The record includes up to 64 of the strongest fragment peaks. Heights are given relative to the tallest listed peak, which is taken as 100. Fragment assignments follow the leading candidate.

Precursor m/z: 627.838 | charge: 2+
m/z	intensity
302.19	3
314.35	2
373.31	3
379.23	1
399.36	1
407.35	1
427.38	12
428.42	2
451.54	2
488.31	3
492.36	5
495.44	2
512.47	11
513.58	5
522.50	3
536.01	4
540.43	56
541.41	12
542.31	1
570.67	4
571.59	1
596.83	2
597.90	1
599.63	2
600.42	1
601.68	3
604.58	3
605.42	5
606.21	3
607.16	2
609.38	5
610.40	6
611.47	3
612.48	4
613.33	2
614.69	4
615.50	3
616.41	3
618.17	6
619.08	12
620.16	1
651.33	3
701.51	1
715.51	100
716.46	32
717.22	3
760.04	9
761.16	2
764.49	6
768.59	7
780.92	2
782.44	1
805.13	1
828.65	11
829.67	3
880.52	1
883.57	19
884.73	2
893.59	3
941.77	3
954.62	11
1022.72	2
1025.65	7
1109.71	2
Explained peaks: 715.51 is y6+; 828.65 is y7+; 941.77 is y8+; 536.01 is y9++; 314.35 is b3+; 427.38 is b4+; 540.43 is b5+; 522.50 is b5-H2O+; 512.47 is a5+; 619.08 is precursor-H2O++; 428.42 is b4+ isotope; 541.41 is b5+ isotope; 716.46 is y6+ isotope; 829.67 is y7+ isotope
Proposed sequence: LAELIPGEQER - very high, 99%
Mods: none
Formula: C54H91N15O19
Intensity explained: 60%
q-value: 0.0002
From protein: Citrate synthase (SELMODRAFT_146083, D8RD53)
Order not shown by the fragments: L1-A2, P6-R11

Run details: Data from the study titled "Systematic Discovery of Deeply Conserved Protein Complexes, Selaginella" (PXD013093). The biological material was derived from Selaginella moellendorffii. Native extract in Tris/NaCl/NP40 buffer; SEC or triple-column ion exchange (PolyWax, PolyWax, PolyCAT) HPLC fractionation; SP3 or ultrafiltration buffer exchange, reduction/alkylation, trypsin digest, C18 desalting; 75 min data-dependent LC-MS/MS on Orbitrap Fusion/Lumos. The sample: run type: fraction series; material: green tissue; extract: native protein extract, size exclusion chromatography; fraction: SEC fraction 12. Digest: trypsin. The mass spectrometer used for acquisition was Orbitrap Fusion Lumos. Fragment masses are of low resolution, good to about 0.5 m/z.